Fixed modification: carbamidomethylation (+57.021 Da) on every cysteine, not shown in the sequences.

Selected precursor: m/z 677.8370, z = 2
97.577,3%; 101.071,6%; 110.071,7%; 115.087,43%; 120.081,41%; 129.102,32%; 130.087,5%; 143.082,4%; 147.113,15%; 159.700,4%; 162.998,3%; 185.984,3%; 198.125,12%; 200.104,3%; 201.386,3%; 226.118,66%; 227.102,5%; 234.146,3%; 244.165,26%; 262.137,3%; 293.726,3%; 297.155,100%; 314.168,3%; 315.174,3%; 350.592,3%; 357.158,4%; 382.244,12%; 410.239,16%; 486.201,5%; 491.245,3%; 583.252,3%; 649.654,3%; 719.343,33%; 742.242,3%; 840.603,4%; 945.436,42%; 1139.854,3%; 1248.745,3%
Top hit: PQALPEPMQESK (confidence 99%)
PTMs: none | Formula: C58H95N15O20S | Calculated monoisotopic mass: 1353.6599 Da | Precursor error: -0.3 ppm | Intensity explained: 68% | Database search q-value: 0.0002 | From protein: Chromogranin-A (CHGA, P10645) | Position in protein: 151-162 | Protein's organism: Homo sapiens | Measured neutral mass: 1353.659 Da
Annotated peaks:
97.577,3% <n/a>; 101.071,6% <immonium Q>; 110.071,7% <n/a>; 115.087,43% <n/a>; 120.081,41% <n/a>; 129.102,32% <y1-H2O>; 130.087,5% <y1-NH3>; 143.082,4% <n/a>; 147.113,15% <y1>; 159.700,4% <n/a>; 162.998,3% <n/a>; 185.984,3% <n/a>; 198.125,12% <a2>; 200.104,3% <int(QA)>; 201.386,3% <n/a>; 226.118,66% <b2>; 227.102,5% <int(PE)>; 234.146,3% <y2>; 244.165,26% <n/a>; 262.137,3% <n/a>; 293.726,3% <n/a>; 297.155,100% <b3>; 314.168,3% <n/a>; 315.174,3% <n/a>; 350.592,3% <n/a>; 357.158,4% <int(PMQ)>; 382.244,12% <a4>; 410.239,16% <b4>; 486.201,5% <int(EPMQ)>; 491.245,3% <y4>; 583.252,3% <int(PEPMQ)>; 649.654,3% <n/a>; 719.343,33% <y6>; 742.242,3% <n/a>; 840.603,4% <n/a>; 945.436,42% <y8>; 1139.854,3% <n/a>; 1248.745,3% <n/a>

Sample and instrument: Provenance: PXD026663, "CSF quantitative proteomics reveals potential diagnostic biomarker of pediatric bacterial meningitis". Source organism: Homo sapiens. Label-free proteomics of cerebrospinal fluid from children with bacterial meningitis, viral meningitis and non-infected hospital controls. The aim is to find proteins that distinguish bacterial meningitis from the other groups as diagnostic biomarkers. Sample details: material: cerebrospinal fluid. Proteolytic enzyme: trypsin. Instrument for these spectra: Q Exactive. Fragments with a clear isotope pattern were recalculated as singly charged ions.